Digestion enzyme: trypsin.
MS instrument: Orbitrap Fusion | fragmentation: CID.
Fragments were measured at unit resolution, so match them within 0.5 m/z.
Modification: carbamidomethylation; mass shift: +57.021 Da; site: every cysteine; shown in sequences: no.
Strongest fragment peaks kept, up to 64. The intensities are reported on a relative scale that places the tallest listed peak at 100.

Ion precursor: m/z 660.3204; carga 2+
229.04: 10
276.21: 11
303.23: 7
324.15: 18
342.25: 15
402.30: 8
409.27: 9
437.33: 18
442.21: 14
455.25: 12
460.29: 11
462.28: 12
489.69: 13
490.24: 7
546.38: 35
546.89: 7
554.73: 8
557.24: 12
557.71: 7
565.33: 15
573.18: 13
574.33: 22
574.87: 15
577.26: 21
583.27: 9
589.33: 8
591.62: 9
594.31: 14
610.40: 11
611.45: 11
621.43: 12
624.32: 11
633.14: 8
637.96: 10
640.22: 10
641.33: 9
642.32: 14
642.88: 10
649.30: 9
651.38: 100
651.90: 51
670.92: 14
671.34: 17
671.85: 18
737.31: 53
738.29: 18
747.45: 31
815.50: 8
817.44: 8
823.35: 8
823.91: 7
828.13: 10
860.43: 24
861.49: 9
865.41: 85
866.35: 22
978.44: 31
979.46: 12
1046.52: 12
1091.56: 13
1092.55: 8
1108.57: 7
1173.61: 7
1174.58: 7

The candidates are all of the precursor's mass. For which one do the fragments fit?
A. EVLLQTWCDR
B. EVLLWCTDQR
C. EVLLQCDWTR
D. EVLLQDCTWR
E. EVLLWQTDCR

C = EVLLQCDWTR.

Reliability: very high
Fragment annotation: 229.04 = b2; 276.21 = y2; 324.15 = b3-H2O; 342.25 = b3; 437.33 = b4-H2O; 455.25 = b4; 462.28 = y3; 546.38 = y8++; 565.33 = b5-H2O; 577.26 = y4; 583.27 = b5; 651.38 = precursor-H2O++; 737.31 = y5; 738.29 = y5 isotope; 865.41 = y6; 866.35 = y6 isotope; 978.44 = y7; 979.46 = y7 isotope; 1091.56 = y8; 1092.55 = y8 isotope; 1173.61 = y9-NH3